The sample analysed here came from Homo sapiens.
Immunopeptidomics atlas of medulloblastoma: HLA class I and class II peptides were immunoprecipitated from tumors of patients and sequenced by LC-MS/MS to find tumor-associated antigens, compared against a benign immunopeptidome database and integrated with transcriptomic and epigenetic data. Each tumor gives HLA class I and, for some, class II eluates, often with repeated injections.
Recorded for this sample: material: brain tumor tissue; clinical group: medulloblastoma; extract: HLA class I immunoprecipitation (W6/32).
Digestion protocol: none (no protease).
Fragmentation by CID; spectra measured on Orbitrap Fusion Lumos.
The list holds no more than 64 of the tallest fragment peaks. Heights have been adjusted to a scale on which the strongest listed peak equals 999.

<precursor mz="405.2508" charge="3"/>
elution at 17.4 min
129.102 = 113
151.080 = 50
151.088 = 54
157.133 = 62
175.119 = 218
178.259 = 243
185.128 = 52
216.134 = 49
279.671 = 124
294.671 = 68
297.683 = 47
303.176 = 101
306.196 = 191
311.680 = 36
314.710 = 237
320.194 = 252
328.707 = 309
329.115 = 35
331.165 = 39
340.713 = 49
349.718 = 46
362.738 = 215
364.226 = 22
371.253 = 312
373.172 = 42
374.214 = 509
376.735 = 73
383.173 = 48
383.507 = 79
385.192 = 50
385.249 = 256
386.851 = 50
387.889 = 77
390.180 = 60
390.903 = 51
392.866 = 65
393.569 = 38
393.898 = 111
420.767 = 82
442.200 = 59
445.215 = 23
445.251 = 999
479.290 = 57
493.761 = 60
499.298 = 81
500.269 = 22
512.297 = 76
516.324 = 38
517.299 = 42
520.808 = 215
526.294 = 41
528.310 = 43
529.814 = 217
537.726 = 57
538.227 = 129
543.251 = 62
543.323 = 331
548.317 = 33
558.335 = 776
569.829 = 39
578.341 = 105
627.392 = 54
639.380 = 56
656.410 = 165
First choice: KSKQAILAAQR
Confidence: 99%
Modified residues: none | Chemical formula: C52H96N18O15 | Calculated mass: 1212.7303 Da | Precursor mass error: +0.3 ppm | Share of listed intensity explained: 54% | Backbone bonds with an ion: 7 of 10 | Protein: Endothelial differentiation-related factor 1 (EDF1, O60869) | Position in protein: 23-33 | Organism: Homo sapiens | Order taken from the database: K1-S2, K3-A5
Fragment assignments: y4 (445.251), y5 (558.335), y3 (374.214), b5 (543.323), b6^2 (328.707), b7^2 (385.249), b6-NH3^2 (320.194), y1 (175.119), b6 (656.410), y5^2 (279.671), y2 (303.176), b8^2 (420.767), b7-NH3^2 (376.735), internal-AI-CO (157.133), b6-NH3 (639.380), internal-AI (185.128), b2 (216.134), b5-NH3 (526.294)